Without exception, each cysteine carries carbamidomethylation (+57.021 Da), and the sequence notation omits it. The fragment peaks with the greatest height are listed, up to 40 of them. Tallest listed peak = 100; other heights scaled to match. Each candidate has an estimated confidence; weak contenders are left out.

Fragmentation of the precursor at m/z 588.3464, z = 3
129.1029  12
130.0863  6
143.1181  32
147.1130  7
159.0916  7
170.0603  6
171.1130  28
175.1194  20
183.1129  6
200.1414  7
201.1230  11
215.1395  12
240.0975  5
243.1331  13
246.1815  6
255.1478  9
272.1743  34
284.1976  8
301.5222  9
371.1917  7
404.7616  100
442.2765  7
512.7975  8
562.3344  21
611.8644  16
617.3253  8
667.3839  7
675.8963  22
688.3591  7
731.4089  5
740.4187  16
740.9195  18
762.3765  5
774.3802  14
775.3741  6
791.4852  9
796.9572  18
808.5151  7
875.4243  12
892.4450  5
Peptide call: AVLEQVVTDPLRPVAR
Reliability: 0.99
Peaks accounted for:
129.1029  12 n/a
130.0863  6 n/a
143.1181  32 a2
147.1130  7 n/a
159.0916  7 n/a
170.0603  6 n/a
171.1130  28 b2
175.1194  20 y1
183.1129  6 int VT-H2O
200.1414  7 n/a
201.1230  11 int VT
215.1395  12 int LE-CO
240.0975  5 n/a
243.1331  13 int LE
246.1815  6 n/a
255.1478  9 n/a
272.1743  34 n/a
284.1976  8 b3
301.5222  9 n/a
371.1917  7 int LEQ
404.7616  100 y7++
442.2765  7 y4
512.7975  8 y9++
562.3344  21 y10++
611.8644  16 y11++
617.3253  8 n/a
667.3839  7 y12-NH3++
675.8963  22 y12++
688.3591  7 n/a
731.4089  5 y13-H2O++
740.4187  16 y13++
740.9195  18 y13++ M+1
762.3765  5 n/a
774.3802  14 n/a
775.3741  6 n/a
791.4852  9 y7-NH3
796.9572  18 y14++
808.5151  7 y7
875.4243  12 n/a
892.4450  5 n/a

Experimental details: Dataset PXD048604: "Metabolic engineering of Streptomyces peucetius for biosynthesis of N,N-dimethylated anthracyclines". Material from Streptomyces peucetius subsp. caesius was analysed. The peptides come from proteins digested with trypsin. Mass spectrometer Q Exactive HF, fragmentation HCD.